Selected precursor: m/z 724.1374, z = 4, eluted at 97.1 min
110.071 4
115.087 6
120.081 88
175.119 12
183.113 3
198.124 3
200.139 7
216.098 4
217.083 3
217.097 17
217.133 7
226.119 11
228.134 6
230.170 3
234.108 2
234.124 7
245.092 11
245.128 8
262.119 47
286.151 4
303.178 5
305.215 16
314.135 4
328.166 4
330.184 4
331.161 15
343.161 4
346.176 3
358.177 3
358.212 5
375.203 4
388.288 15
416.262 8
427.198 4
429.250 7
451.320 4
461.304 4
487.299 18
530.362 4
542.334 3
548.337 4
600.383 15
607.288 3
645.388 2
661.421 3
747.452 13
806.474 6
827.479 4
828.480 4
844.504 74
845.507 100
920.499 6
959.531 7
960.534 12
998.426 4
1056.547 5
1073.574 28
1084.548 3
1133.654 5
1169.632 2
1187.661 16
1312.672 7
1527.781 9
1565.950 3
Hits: {"FPTFNFEDPK(tmtpro)FEVLDK(tmtpro)PQS": "90%"}
Formula: C124[13C]14H203N25[15N]4O38
Error: +0.3 ppm
Matched intensity: 25%
Bond coverage: 7 of 18
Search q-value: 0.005
Protein match: ATP synthase peripheral stalk subunit F6, mitochondrial (Atp5pf, P21571)
Protein positions: 90-108
Residues whose order the peaks leave open: F1-P2, F4-N5, F6-D8, P9-K10, F11-K16, Q18-S19
Fragment matches:
* 120.081 = immonium F
* 305.215 = tag ion
* 331.161 = y3
* 1527.781 = b10
* 245.128 = b2
* 217.133 = a2
* 806.474 = int(PK(tmtpro)FE)
* 998.426 = b8
* 216.098 = y2-H2O
* 328.166 = b3-H2O
* 314.135 = y3-NH3
* 346.176 = b3
* 661.421 = int(LDK(tmtpro))
* 607.288 = b5
* 217.083 = y2-NH3
* 234.108 = y2
* 645.388 = int(DPK(tmtpro))

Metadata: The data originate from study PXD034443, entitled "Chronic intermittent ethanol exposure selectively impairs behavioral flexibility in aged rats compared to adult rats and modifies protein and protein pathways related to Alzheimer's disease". The specimen is from Rattus norvegicus. Sample details: material: hippocampus; time: young adult (8 weeks old at start); tmt mix: ethanol gavage and water gavage rats; fraction: 3. Enzyme: trypsin. Data acquired on Q Exactive HF.